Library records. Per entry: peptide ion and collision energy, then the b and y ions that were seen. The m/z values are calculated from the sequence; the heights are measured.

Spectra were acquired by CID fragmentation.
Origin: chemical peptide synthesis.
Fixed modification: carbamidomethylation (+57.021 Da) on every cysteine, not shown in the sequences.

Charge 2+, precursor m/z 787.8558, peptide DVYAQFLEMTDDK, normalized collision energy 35
262.140	6	y2
369.652	1	y6++
377.167	16	y3
378.166	24	b3
449.203	21	b4
478.214	27	y4
563.758	4	y9++
577.262	17	b5
599.276	5	y10++
609.255	40	y5
680.808	100	y11++
724.330	31	b6
730.342	21	y12++
738.297	72	y6
837.414	45	b7
851.382	50	y7
966.457	32	b8
998.450	73	y8
1097.497	34	b9
1126.509	58	y9
1197.546	38	y10
1198.545	37	b10
1313.572	5	b11
1360.609	27	y11
1428.599	4	b12

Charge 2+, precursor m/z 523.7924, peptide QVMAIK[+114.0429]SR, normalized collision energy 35
175.119	6	y1
228.134	15	b2
262.151	31	y2
309.190	2	y4++
344.709	11	y5++
359.175	9	b3
410.229	16	y6++
430.212	9	b4
436.737	2	b7++
459.763	3	y7++
504.289	100	y3
543.296	7	b5
617.373	48	y4
688.410	33	y5
785.434	6	b6
819.451	52	y6
872.466	8	b7
918.519	2	y7

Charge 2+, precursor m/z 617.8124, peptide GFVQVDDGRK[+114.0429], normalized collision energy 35
205.097	9	b2
261.156	9	y1
304.166	21	b3
417.257	4	y2
432.224	13	b4
466.233	17	y7++
474.278	28	y3
487.738	3	b9++
515.767	59	y8++
531.293	32	b5
589.305	46	y4
646.320	11	b6
704.332	100	y5
761.346	10	b7
803.401	68	y6
818.368	2	b8
931.459	34	y7
974.469	16	b9
1030.528	3	y8

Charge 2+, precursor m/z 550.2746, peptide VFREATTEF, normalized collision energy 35
166.086	17	y1
247.144	2	b2
295.129	6	y2
352.690	3	b6++
396.177	9	y3
403.245	19	b3
427.206	2	y7++
467.735	100	b8++
497.224	31	y4
500.740	2	y8++
532.288	59	b4
568.261	2	y5
603.325	13	b5
697.304	4	y6
704.373	18	b6
805.420	21	b7
853.405	7	y7
934.463	42	b8

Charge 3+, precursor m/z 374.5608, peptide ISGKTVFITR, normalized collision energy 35
175.119	15	y1
195.129	1	y3++
201.123	9	b2
268.663	9	y4++
276.167	8	y2
293.682	3	b6++
318.197	1	y5++
367.216	6	b7++
368.721	34	y6++
389.251	12	y3
423.758	2	b8++
432.769	3	y7++
461.279	34	y8++
474.282	2	b9++
504.795	100	y9++
536.319	8	y4
586.356	4	b6
733.424	2	b7
736.435	2	y6

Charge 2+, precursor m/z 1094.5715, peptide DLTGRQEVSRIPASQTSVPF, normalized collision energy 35
543.289	2	b5
671.347	2	b6
712.386	1	b13++
755.902	2	b14++
800.390	6	b7
819.932	1	b15++
870.455	2	b16++
899.458	3	b8
901.481	2	y16++
913.971	8	b17++
929.992	22	y17++
933.468	1	y9
963.506	9	b18++
980.516	2	y18++
986.490	1	b9
1012.032	3	b19++
1037.058	100	y19++
1142.591	2	b10
1202.653	1	y11
1255.675	1	b11
1289.685	2	y12
1388.753	6	y13
1517.796	1	y14
1645.854	2	y15

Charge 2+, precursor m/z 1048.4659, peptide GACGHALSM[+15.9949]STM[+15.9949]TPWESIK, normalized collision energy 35
347.229	8	y3
476.271	8	y4
483.177	17	b5
554.214	25	b6
667.298	38	b7
669.268	4	b13++
754.330	12	b8
759.404	42	y6
860.451	29	y7
875.355	17	b16++
901.365	21	b9
904.421	12	y16++
975.413	21	b18++
984.437	100	y17++
988.398	12	b10
1007.487	71	y8
1019.955	8	y18++
1089.445	4	b11
1108.534	25	y9
1195.566	25	y10
1236.481	12	b12
1337.528	25	b13
1342.602	12	y11
1429.634	46	y12
1542.718	25	y13
1613.755	21	y14
1620.660	8	b15
1749.703	17	b16
1750.814	4	y15